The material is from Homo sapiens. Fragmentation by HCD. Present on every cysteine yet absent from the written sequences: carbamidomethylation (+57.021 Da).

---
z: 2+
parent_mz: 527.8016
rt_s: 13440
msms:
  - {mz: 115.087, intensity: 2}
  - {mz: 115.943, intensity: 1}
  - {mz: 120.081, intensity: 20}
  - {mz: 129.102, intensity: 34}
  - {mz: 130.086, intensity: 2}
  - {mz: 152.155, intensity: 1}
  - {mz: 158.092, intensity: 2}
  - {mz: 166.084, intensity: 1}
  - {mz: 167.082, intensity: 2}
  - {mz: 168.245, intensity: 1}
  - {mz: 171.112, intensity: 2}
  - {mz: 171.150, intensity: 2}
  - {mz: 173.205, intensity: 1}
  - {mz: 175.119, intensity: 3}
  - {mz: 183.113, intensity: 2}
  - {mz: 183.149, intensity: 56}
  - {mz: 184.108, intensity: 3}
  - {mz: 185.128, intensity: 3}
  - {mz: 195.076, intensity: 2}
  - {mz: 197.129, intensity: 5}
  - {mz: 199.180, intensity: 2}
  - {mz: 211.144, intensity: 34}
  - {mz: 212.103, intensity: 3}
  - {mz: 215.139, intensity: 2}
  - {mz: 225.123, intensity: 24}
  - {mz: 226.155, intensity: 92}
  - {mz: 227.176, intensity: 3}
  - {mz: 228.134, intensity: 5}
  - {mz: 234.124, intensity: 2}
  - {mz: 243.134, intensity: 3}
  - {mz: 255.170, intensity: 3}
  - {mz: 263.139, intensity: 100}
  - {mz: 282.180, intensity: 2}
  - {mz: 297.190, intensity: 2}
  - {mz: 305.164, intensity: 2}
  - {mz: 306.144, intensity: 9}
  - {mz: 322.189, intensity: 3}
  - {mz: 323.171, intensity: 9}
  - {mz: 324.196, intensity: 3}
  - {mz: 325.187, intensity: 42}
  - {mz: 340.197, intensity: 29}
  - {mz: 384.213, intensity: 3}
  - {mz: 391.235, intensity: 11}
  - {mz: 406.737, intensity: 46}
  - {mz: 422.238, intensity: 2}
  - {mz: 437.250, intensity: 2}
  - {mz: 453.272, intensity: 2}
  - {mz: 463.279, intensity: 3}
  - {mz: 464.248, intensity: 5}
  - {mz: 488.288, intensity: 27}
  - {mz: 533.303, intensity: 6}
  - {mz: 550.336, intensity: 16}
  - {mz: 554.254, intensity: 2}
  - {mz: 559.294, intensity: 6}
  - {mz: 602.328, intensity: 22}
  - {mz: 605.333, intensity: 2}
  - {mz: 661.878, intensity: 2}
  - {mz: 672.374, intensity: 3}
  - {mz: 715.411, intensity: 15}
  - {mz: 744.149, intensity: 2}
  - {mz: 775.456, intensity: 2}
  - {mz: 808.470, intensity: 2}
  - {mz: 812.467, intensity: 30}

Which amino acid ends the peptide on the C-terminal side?
That is phenylalanine (F).

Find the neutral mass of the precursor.
First m/z − 1.00728, then × 2: 1053.589 Da.

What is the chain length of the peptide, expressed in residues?
The peptide has 9 residues.

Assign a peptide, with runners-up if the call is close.
[Acetyl]-SLPLNPKPF (0.99)

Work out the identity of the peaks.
{"y1": 166.084, "y2": 263.139, "y3": 391.235, "y4": 488.288, "y5": 602.328, "y6": 715.411, "y7": 812.467, "y7^2": 406.737, "y8^2": 463.279, "b2": 243.134, "b4": 453.272, "b2-18": 225.123, "a2": 215.139, "int. LP-28": 183.149, "int. NP-28": 184.108, "int. LP": 211.144, "int. NP": 212.103, "int. PK": 226.155, "int. LN": 228.134, "int. PLN": 325.187, "int. NPK": 340.197, "int. PLNP": 422.238, "int. NPKP": 437.250, "int. PLNPK": 550.336, "imm F": 120.081}

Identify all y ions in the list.
y1, y2, y3, y4, y5, y6, y7 and y8.

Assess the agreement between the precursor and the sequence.
The calculated value is m/z 527.8002, and the resulting error is +2.6 ppm.

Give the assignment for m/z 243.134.
The annotation at m/z 243.134 is b2, which stands for the first 2 residues (SL), charge 1+.

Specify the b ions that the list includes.
b2 and b4.